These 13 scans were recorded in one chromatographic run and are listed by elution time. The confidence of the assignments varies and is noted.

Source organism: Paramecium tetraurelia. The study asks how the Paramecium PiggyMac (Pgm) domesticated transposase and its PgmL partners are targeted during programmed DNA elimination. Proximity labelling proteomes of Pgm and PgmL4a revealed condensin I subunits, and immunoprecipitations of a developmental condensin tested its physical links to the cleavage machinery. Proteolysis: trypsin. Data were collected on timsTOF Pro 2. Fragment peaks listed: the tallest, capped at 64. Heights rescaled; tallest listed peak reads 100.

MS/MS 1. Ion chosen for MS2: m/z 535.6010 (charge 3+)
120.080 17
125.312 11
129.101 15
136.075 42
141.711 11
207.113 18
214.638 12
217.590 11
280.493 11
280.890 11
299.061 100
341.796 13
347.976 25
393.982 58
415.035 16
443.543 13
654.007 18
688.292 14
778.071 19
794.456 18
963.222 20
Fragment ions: no assignments
Match: no reliable match

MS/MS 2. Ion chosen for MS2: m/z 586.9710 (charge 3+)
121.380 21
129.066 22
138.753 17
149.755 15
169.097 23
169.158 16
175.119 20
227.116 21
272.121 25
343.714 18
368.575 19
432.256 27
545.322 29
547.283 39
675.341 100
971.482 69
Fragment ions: y1 = 175.12; y3 = 432.26; y4 = 547.28; y5 = 675.34; b8 = 971.48
Match: EVSRLEQEIQDKER [90%]
Modified residues: none | Precursor error: +0.2 ppm

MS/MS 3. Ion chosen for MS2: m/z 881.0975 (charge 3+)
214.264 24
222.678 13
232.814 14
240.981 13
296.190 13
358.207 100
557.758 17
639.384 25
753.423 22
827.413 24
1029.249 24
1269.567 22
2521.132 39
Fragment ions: y3 = 358.21; y6 = 639.38; y7 = 753.42; b7 = 827.41
Match: LM[+15.9949]QRPNAPSSQQQQDYNPLAPNK [60%] or something else [40%]

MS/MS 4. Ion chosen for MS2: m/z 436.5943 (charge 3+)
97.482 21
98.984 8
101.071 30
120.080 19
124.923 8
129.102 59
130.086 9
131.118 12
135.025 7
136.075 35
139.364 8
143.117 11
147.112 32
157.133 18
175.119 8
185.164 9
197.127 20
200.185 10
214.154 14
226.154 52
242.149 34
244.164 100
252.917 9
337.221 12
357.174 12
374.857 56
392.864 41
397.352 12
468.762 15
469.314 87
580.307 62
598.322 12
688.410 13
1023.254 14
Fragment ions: a1 = 101.07; y1-H2O = 129.10; y1-NH3 = 130.09; y1 = 147.11; a2 = 214.15; y2-H2O = 226.15; b2 = 242.15; y2 = 244.16; b3-H2O = 337.22; internal LQD = 357.17; y8-NH3++ = 468.76; y4 = 469.31; b5-H2O = 580.31; b5 = 598.32
Match: QLLQDLQPKPK [95%]
Modified residues: none | Precursor error: +0.1 ppm

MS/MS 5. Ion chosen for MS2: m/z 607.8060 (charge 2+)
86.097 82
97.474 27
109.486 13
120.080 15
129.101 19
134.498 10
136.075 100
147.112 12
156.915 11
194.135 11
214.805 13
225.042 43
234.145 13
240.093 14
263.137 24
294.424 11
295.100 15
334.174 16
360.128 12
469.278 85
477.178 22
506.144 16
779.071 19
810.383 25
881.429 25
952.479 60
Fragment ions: immonium F = 120.08; y1-H2O = 129.10; immonium Y = 136.08; y1 = 147.11; y2 = 234.15; b2 = 263.14; b3 = 334.17; y9 = 881.43; y10 = 952.48
Match: VYAAGSADFVSK [80%] or something else [20%]

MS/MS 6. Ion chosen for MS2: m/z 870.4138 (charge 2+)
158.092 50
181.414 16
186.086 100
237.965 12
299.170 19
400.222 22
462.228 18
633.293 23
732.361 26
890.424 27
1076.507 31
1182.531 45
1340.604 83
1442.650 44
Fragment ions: no assignments
Match: unknown

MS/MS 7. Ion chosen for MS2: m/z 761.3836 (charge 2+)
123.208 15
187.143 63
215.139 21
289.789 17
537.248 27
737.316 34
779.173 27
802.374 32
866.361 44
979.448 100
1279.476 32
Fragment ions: a2 = 187.14; b2 = 215.14; y7 = 737.32; y8-CH4SO = 802.37; y8 = 866.36; y9 = 979.45
Match: TLTNLIESNGGQM[+15.9949]K [90%]
Modified residues: oxidation on M13 | Precursor error: +1.4 ppm

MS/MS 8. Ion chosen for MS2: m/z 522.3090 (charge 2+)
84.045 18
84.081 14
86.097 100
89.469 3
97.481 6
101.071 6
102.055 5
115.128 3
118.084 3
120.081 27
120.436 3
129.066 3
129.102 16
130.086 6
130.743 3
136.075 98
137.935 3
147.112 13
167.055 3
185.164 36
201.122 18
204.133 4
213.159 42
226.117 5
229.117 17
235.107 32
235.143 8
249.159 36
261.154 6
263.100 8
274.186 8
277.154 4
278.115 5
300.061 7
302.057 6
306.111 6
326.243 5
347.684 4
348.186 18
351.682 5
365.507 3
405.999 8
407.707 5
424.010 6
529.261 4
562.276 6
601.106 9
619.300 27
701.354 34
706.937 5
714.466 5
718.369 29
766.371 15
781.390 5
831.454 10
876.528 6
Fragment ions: immonium K-NH3 = 84.08; immonium L/I = 86.10; y1-H2O = 129.10; y1-NH3 = 130.09; y1 = 147.11; a2 = 185.16; y2 = 204.13; b2 = 213.16; b3 = 326.24; y6 = 562.28; y7 = 619.30; y8 = 718.37; y9 = 831.45
Match: LVIVGDGSVGK [90%]
Modified residues: none | Precursor error: +1.1 ppm

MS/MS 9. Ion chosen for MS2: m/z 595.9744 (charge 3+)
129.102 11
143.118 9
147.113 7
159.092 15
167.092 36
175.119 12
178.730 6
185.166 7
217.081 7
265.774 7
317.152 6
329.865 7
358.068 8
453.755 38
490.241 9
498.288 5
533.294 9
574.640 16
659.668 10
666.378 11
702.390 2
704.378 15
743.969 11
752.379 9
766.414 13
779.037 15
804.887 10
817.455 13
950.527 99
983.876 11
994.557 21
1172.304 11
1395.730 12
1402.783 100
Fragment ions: no assignments
Match: unidentified

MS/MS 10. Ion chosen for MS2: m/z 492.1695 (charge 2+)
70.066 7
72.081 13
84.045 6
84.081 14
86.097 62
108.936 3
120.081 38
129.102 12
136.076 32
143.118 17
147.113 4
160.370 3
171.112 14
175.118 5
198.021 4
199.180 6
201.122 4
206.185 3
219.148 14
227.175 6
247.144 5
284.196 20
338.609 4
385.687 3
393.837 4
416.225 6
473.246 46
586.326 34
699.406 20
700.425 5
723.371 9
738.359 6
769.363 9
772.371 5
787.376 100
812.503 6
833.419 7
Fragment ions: no assignments
Match: none found
Several fragments fit a peptide of similar m/z: AVILLGGPSR (2+), giving b2 = 171.11; y1 = 175.12; b3 = 284.20; y4 = 416.23; y5 = 473.25; y6 = 586.33; y8 = 812.50

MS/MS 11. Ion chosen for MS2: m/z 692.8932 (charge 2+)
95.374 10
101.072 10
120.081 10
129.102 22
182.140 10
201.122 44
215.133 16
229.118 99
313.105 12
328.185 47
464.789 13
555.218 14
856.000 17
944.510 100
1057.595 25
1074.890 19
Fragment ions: immonium Q = 101.07; y1-H2O = 129.10; a2 = 201.12; b2 = 229.12; b3 = 328.19; y8 = 944.51; y9 = 1057.60
Match: VEVLSQQNNLLK [85%] or something else [15%]
Modified residues: none | Precursor error: -0.2 ppm

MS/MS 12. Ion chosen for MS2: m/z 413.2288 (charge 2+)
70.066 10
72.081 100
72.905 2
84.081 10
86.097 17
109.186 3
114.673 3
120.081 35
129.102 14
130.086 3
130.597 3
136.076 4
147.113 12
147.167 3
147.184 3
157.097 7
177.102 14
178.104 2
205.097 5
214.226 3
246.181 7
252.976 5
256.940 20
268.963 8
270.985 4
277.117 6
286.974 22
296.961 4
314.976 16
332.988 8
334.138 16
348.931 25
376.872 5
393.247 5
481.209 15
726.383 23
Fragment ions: immonium V = 72.08; immonium K-NH3 = 84.08; immonium F = 120.08; a2 = 129.10; y1-NH3 = 130.09; y1 = 147.11; b2 = 157.10; internal GF-CO = 177.10; internal GF-CO M+1 = 178.10; internal GF = 205.10; y2 = 246.18; internal FE = 277.12; internal GFE = 334.14; y3 = 393.25; internal GFEF = 481.21; y6 = 726.38
Match: VGFEFVK [80%] or something else [20%]

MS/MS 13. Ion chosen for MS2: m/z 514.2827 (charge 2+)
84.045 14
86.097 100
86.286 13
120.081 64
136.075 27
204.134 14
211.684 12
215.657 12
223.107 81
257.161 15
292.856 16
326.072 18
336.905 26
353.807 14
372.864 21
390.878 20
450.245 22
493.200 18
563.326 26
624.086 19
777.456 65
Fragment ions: immonium Q-NH3 = 84.05; immonium L/I = 86.10; immonium F = 120.08; immonium Y = 136.08; a2 = 223.11; y3 = 450.25; y4 = 563.33; y6 = 777.46
Match: SYTLLQFR [55%] or something else [45%]